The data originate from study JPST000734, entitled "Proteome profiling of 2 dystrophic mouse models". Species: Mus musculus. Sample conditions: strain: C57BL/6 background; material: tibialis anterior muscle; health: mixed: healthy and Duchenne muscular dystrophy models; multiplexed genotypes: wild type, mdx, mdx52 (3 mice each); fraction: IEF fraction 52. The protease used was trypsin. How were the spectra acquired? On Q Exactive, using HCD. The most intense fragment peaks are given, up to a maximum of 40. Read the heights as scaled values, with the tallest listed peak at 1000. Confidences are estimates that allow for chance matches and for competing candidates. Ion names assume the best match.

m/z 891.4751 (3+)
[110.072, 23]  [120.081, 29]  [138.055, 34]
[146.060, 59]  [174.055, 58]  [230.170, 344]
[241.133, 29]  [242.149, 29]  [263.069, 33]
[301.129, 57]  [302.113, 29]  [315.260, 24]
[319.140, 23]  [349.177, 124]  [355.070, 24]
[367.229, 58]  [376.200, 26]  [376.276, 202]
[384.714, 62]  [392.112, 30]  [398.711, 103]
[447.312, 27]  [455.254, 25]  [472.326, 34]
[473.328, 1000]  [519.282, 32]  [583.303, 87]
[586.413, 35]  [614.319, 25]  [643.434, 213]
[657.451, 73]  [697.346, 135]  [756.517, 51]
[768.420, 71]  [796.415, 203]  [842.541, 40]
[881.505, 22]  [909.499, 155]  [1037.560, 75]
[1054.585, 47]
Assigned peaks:
y1: 376.276
y2: 473.328
y3: 586.413
y4: 643.434
y5: 756.517
b1: 367.229
b3: 583.303
b4: 697.346
b4^2: 349.177
b5: 796.415
b5^2: 398.711
b6: 909.499
b6^2: 455.254
b7: 1037.560
b7^2: 519.282
b8^2: 614.319
a5: 768.420
a6: 881.505
IQ internal: 242.149
M(ox)D internal: 263.069
QW(kyn) internal: 319.140
M(ox)DE internal: 392.112
Imm-H: 110.072
whole tag: 230.170
Sequence: (tmt)-HTDNVIQW(kyn)LNAM(ox)DEIGLPK(tmt)
Confidence in the match: fairly high
Modified residues: a TMT 6/10/11-plex tag on the N-terminus, oxidation to kynurenine on W8, oxidation on M12 and a TMT 6/10/11-plex tag on K19
Formula: C112[13C]8H192N28[15N]2O36S
Precursor mass error: -0.4 ppm
Matched intensity: 83%
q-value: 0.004